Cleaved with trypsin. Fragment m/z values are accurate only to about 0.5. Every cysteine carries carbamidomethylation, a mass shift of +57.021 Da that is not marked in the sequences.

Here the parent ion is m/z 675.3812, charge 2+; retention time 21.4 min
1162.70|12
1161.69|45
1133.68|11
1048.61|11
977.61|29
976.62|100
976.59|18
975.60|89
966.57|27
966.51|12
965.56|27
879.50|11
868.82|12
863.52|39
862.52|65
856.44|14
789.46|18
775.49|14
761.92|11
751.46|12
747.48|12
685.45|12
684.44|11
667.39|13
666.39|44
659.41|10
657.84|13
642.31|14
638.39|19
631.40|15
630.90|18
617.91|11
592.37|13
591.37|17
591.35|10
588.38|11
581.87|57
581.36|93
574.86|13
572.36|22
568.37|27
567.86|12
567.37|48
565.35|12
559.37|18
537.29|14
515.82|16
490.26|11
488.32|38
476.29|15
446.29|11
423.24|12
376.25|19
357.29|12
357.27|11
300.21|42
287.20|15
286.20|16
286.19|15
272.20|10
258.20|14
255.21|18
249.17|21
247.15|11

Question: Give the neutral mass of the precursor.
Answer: It comes to 1348.748 Da, via (m/z − 1.00728) × 2.

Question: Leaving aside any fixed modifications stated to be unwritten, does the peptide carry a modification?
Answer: No modification to report.

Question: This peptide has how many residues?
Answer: It contains 13 residues.

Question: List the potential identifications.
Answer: LSALSGHPVIWVA
ID confidence: 0.99

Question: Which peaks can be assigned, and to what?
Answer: 272.20 is b3, 357.27 is a4 or y3-H2O, 488.32 is y4, 581.36 is b11^2+, 638.39 is a7, 684.44 is y6, 862.52 is b9, 863.52 is b9 M+1, 965.56 is y9, 966.51 is y9 M+1, 975.60 is b10, 976.59 is b10 M+1, 1133.68 is a11, 1161.69 is b11, 1162.70 is b11 M+1

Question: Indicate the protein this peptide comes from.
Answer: Transketolase 1 (TKL1, P23254), residues 455 to 467.

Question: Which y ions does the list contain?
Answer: y4, y6 and y9.

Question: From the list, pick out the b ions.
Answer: b3, b9, b10 and b11.